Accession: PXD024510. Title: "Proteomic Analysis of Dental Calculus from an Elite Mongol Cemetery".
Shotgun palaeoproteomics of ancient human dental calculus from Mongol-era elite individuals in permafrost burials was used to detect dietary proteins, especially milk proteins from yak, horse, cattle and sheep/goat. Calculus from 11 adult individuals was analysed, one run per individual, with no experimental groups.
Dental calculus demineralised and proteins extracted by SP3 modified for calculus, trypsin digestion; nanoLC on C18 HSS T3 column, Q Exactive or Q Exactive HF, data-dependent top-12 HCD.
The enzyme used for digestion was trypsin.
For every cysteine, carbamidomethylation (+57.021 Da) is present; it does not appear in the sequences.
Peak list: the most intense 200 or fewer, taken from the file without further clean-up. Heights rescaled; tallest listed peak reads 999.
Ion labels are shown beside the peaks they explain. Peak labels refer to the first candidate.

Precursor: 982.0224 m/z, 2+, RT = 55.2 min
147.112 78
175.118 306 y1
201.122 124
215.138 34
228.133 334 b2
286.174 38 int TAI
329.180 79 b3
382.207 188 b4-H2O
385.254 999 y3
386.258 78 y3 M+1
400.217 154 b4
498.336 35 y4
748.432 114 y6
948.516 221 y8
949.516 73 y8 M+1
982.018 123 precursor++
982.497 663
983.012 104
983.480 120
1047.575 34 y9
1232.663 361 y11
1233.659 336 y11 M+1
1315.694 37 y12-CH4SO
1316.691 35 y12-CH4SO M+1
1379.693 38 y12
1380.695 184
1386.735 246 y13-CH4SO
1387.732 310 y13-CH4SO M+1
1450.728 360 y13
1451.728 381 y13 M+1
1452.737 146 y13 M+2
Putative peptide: VQTAIAM[Oxidation]GQVAESYIPLR
Assignment confidence: firm, 99%
PTMs: oxidation on M7 | Elemental formula: C86H143N23O27S | Share of listed intensity explained: 79% | Bond coverage: 12 of 17 | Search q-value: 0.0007 | Order not shown by the fragments: V1-Q2, G8-Q9, A11-E12, S13-Y14, P16-L17